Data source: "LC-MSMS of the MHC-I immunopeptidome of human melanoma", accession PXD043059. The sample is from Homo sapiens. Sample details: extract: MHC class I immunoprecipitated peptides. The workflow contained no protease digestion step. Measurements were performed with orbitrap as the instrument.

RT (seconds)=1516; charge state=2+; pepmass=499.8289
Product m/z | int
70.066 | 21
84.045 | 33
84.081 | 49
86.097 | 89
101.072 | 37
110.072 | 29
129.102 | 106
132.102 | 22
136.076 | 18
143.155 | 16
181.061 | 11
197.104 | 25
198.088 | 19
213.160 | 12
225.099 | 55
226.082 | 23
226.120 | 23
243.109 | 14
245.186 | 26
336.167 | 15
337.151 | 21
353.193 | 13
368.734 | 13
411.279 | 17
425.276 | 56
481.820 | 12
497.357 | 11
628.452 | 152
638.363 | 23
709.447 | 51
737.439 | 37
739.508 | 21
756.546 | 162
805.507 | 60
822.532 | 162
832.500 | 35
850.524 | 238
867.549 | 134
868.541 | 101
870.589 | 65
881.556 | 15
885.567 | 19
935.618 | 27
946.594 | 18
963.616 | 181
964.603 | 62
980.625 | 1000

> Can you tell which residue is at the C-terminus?
Leucine or isoleucine, L/I.

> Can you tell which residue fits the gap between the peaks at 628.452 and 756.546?
The difference is 128.094, which corresponds to lysine (K), residue mass 128.095.

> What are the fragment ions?
imm(Q-NH3) 84.045
imm(K-NH3) 84.081
imm(L/I) 86.097
a1 101.072
y1 132.102
b2-H2O 225.099
b2-NH3 226.082
b2 243.109
y2 245.186
b3-H2O 353.193
b6-H2O 2+ 368.734
b7-H2O 2+ 425.276
internal KRVL 497.357
y5 628.452
b6-NH3 737.439
y6 756.546
b7-NH3 850.524
b7 867.549
y7 870.589

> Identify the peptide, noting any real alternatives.
QNKKRVLL
Probability: 99%
Other candidates: -

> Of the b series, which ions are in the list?
b2 and b7.

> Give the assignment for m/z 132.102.
m/z 132.102 is labelled y1, which refers to the last residue (L), charge 1+.

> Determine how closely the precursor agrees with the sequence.
Theory gives m/z 499.8271; the error is then +3.6 ppm.